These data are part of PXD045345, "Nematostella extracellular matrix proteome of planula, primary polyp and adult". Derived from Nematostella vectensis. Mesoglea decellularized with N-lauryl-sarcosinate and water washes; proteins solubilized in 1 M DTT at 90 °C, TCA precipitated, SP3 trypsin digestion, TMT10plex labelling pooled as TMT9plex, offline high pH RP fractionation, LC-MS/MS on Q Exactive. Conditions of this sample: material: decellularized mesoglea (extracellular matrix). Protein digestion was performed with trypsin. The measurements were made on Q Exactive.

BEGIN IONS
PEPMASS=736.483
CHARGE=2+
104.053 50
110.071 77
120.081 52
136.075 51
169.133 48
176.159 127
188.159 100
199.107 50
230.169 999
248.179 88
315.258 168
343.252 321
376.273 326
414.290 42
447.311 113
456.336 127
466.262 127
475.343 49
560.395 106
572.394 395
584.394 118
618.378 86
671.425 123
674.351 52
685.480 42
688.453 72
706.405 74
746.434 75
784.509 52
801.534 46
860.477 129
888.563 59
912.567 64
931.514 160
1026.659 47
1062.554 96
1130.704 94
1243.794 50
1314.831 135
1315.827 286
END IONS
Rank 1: (+229.16)-ILQSIQLAK(+229.16) (0.99)
Modifications: a TMT 6/10/11-plex tag on the N-terminus and a TMT 6/10/11-plex tag on K9
Matched intensity: 51%
Cleavages seen: 8 of 8
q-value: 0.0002
Organism: Nematostella vectensis
Precursor neutral mass: 1470.951 Da
Order not fixed by the main ion series: none
What each peak is:
y1 +K(+229.16)	376.273
y2 +A	447.311
y3 +L	560.395
y4 +Q	688.453
y5 +I	801.534
y6 +S	888.563
b1 +(+229.16)-I	343.252
b2 +L	456.336
b3 +Q	584.394
b4 +S	671.425
b5 +I	784.509
b6 +Q	912.567
a1	315.258
cleaved tag	230.169